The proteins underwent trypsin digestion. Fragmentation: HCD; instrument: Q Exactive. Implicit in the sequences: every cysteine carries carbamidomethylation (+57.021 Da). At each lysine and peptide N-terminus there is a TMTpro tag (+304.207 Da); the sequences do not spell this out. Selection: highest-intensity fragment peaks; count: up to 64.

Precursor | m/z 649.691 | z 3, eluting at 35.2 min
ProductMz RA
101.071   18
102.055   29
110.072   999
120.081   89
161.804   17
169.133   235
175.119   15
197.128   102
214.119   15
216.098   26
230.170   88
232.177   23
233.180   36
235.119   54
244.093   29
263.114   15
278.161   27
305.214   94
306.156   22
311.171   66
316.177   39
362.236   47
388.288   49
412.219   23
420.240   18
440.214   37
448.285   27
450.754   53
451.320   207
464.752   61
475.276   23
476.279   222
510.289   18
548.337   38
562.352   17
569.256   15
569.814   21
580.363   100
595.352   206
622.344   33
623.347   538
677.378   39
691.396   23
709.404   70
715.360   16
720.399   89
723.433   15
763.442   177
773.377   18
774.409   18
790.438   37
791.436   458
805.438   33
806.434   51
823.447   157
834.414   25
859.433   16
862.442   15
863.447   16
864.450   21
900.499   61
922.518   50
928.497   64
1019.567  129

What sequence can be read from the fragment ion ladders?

Precursor m/z = 649.691, charge = 3+, neutral mass = 1946.051 Da.

y-ion series, C-terminus onward, starting at 19.018 (water plus a proton):
y1 451.320: +432.302 = K(+304.21)
y2 580.363: +129.043 = E
y3 709.404: +129.041 = E
y4 823.447: +114.043 = N
y5 922.518: +99.071 = V
y6 1019.567: +97.049 = P
Between the last y ion and the whole peptide (MH+): 927.49 = unidentified residues

Take a proton (1.007) as the start and read the b series from the N-terminus:
b1 362.236: +361.229 = G with the terminal +304.21
b2 476.279: +114.043 = N
b3 623.347: +147.068 = F
b4 720.399: +97.052 = P
b5 791.436: +71.037 = A
b6 928.497: +137.061 = H

The peptide matched here is GNFPAHPVNEEK; its mass is calculated as 1946.051 Da.

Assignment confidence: 99%
Assignments:
  451.320 y1 +K
  580.363 y2 +E
  709.404 y3 +E
  823.447 y4 +N
  922.518 y5 +V
  1019.567 y6 +P
  510.289 y6++
  362.236 b1 +G
  476.279 b2 +N
  623.347 b3 +F
  720.399 b4 +P
  791.436 b5 +A
  928.497 b6 +H
  464.752 b6++
  562.352 y2-H2O
  691.396 y3-H2O
  805.438 y4-H2O
  569.814 y7-H2O++
  774.409 b5-NH3
  448.285 a2
  595.352 a3
  763.442 a5
  900.499 a6
  169.133 int PV-CO
  197.128 int PV
  214.119 int VN
  216.098 int NE-CO
  235.119 int HP
  244.093 int NE
  306.156 int PAH
  311.171 int PVN
  440.214 int PVNE
  569.256 int PVNEE
  102.055 imm. E
  110.072 imm. H
  120.081 imm. F
  305.214 cleaved tag